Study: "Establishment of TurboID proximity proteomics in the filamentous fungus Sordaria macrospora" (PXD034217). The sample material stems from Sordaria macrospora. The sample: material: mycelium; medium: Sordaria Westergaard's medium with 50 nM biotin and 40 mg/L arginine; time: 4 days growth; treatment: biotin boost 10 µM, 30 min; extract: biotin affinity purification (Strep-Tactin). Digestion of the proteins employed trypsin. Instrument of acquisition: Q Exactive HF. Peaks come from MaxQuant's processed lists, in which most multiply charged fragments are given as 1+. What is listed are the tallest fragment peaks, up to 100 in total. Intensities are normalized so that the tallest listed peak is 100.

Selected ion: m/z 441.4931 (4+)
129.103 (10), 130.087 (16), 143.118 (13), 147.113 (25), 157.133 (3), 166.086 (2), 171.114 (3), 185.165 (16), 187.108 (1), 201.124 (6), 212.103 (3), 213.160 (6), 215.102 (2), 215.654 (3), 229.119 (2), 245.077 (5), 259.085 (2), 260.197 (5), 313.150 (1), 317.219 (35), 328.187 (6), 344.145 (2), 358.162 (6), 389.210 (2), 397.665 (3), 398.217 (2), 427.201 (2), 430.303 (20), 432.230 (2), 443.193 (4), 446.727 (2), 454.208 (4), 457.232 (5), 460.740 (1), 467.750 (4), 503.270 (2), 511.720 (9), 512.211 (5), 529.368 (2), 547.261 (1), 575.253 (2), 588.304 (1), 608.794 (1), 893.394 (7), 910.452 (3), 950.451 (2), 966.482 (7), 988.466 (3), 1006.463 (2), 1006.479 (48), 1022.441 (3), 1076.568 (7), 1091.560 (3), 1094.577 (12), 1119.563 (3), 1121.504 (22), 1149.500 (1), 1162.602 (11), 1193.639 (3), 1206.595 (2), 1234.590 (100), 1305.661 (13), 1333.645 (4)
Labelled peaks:
b11 1234.590
b9 1006.479
y3 317.219
y1 147.113
y4 430.303
a2 185.165
y1-NH3 130.087
internal VA-CO 143.118
y10 1094.577
y1-H2O 129.103
y10-H2O 1076.568
internal DEL 358.162
b2 213.160
b3 328.187
internal ID-CO 201.124
b4 457.232
y2 260.197
internal DE 245.077
y8 910.452
a10 1091.560
internal VA 171.114
y11 1193.639
y4(2+) 215.654
b9-H2O 988.466
b10 1119.563
a11 1206.595
internal VDE 344.145
y8-H2O(2+) 446.727
internal ID 229.119
internal VD 215.102
y9-H2O(2+) 503.270
y5 529.368
internal VD-CO 187.108
Plausible peptides:
* LVDELVALDIDVLGIK with a calcium ion in place of two protons (+37.947 Da); the site is not settled [probable, 90%]
Protein's organism: Sordaria macrospora; Precursor neutral mass: 1761.943 Da